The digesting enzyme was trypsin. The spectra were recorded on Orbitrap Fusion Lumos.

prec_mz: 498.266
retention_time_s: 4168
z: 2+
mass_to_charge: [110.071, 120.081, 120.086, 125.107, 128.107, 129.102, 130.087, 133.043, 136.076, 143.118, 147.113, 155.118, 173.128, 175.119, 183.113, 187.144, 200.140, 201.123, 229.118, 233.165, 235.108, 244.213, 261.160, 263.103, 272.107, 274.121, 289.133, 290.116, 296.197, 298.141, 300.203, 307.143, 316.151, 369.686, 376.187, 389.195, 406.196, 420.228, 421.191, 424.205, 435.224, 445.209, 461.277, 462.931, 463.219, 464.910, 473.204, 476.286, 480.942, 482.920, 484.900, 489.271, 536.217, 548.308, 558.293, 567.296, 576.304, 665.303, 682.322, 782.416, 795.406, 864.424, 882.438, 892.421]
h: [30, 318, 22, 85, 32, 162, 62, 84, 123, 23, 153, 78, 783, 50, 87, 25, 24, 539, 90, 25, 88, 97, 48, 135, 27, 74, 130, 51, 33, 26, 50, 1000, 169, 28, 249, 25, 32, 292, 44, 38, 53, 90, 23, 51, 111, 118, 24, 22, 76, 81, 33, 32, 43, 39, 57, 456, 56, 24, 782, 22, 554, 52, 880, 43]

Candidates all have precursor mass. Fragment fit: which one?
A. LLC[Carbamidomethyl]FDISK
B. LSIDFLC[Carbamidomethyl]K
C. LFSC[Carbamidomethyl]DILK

B, LSIDFLC[Carbamidomethyl]K. b and y ion matches: 2 for A, 9 for B and 3 for C.

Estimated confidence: firm
Annotated peaks: 147.113 y1, 307.143 y2, 420.228 y3, 567.296 y4, 682.322 y5, 795.406 y6, 882.438 y7, 201.123 b2, 576.304 b5, 129.102 y1-H2O, 130.087 y1-NH3, 289.133 y2-H2O, 290.116 y2-NH3, 864.424 y7-H2O, 183.113 b2-H2O, 296.197 b3-H2O, 558.293 b5-H2O, 173.128 a2, 548.308 a5, 229.118 internal-ID, 233.165 internal-FL-CO, 235.108 internal-DF-CO, 261.160 internal-FL, 263.103 internal-DF, 274.121 internal-LC[Carbamidomethyl], 298.141 internal-SID-H2O, 316.151 internal-SID, 376.187 internal-IDF, 421.191 internal-FLC[Carbamidomethyl], 463.219 internal-SIDF, 489.271 internal-IDFL, 536.217 internal-DFLC[Carbamidomethyl], 120.081 immonium F, 133.043 immonium C(cam)